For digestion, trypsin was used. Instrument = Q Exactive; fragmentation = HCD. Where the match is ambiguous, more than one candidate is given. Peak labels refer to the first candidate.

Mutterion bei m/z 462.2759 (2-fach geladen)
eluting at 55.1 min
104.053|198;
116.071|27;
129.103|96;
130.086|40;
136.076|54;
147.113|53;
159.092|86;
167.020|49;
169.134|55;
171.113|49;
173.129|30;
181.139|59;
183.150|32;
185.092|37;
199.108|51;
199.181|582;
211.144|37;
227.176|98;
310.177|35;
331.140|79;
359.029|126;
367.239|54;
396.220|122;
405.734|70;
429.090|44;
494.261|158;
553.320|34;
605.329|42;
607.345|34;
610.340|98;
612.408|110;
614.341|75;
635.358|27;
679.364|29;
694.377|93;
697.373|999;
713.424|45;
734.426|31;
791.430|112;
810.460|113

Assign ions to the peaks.
159.092 Imm-W, 181.139 y1, 199.181 a2, 227.176 b2, 331.140 internal SGW, 367.239 y3, 405.734 y7²⁺, 553.320 y4, 610.340 y5, 679.364 y6-H2O, 697.373 y6, 810.460 y7

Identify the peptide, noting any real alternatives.
LISGWVSR(+6.02)
Confidence: 99%
Other contenders: none in contention

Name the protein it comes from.
Exportin-1 (XPO1, O14980), residues 758 to 765.

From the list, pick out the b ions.
b2.

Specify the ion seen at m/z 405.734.
m/z 405.734 corresponds to y7²⁺, i.e. the last 7 residues (ISGWVSR), charge 2+.